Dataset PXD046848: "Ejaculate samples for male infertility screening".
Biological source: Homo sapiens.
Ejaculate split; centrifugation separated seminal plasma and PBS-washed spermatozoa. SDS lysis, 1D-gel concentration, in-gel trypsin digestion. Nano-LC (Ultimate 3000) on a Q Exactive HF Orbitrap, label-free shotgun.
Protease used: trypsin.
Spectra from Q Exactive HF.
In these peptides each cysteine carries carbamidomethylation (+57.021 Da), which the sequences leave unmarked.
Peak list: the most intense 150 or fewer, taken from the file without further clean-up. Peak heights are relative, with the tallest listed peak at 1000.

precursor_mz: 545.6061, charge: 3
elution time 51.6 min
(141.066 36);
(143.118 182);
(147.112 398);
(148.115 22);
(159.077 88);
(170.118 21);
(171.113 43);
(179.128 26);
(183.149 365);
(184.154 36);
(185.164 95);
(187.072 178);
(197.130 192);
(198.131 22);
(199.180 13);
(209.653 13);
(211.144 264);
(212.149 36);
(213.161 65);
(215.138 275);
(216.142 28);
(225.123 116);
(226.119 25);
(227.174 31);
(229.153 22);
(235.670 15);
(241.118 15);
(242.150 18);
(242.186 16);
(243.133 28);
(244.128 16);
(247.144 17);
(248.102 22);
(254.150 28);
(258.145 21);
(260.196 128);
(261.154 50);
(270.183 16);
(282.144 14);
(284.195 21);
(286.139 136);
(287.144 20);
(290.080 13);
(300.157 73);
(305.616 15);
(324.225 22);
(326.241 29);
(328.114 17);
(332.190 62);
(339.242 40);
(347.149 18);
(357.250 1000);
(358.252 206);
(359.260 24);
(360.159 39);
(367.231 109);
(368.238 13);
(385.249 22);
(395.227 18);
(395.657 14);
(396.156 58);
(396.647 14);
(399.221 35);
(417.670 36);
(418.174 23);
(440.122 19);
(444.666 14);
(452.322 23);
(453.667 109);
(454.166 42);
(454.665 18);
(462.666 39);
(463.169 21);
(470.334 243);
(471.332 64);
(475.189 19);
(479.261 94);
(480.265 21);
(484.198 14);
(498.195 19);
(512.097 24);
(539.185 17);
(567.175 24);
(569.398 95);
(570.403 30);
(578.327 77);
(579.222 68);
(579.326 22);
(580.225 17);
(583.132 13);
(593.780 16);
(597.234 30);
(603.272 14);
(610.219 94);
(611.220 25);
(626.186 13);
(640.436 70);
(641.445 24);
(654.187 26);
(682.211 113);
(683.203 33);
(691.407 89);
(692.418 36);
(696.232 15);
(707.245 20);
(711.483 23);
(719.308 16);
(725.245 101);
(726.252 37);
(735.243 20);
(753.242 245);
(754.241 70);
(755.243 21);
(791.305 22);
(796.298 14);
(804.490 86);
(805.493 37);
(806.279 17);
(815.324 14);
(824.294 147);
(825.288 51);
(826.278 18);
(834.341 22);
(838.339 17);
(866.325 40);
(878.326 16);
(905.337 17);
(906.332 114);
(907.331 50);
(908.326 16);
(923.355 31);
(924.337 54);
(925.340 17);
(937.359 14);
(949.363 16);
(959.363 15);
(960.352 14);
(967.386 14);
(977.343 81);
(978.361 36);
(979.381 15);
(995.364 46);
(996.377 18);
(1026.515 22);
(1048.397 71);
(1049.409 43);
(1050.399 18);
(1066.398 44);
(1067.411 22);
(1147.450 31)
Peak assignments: 147.112 y1, 260.196 y2, 357.250 y3, 179.128 y3^2+, 470.334 y4, 235.670 y4^2+, 569.398 y5, 640.436 y6, 711.483 y7, 243.133 b2, 300.157 b3, 924.337 b8, 995.364 b9, 1066.398 b10, 242.186 y2-H2O, 452.322 y4-H2O, 603.272 y11-NH3^2+, 225.123 b2-H2O, 282.144 b3-H2O, 395.227 b4-H2O, 791.305 b7-H2O, 906.332 b8-H2O, 977.343 b9-H2O, 1048.397 b10-H2O, 1147.450 b11-H2O, 215.138 a2, 143.118 int LG-CO, 159.077 int DA-CO, 171.113 int LG, 183.149 int IP-CO, 185.164 int VI-CO, 187.072 int DA, 211.144 int IP, 213.161 int VI, 242.150 int AAV, 284.195 int LGI, 324.225 int IPI, 512.097 int CPD[Cation:Al]D, 148.115 y1 isotope, 184.154 int IP-CO isotope, 212.149 int IP isotope, 216.142 a2 isotope, 358.252 y3 isotope, 570.403 y5 isotope, 641.445 y6 isotope, 907.331 b8-H2O isotope, 908.326 b8-H2O 2nd isotope, 925.340 b8 isotope, 1049.409 b10-H2O isotope, 1067.411 b10 isotope
Candidate: ELGICPDDAAVIPIK with an aluminium ion in place of three protons (+23.958 Da); the site is not settled [90%]
Organism: Homo sapiens
Neutral mass: 1633.796 Da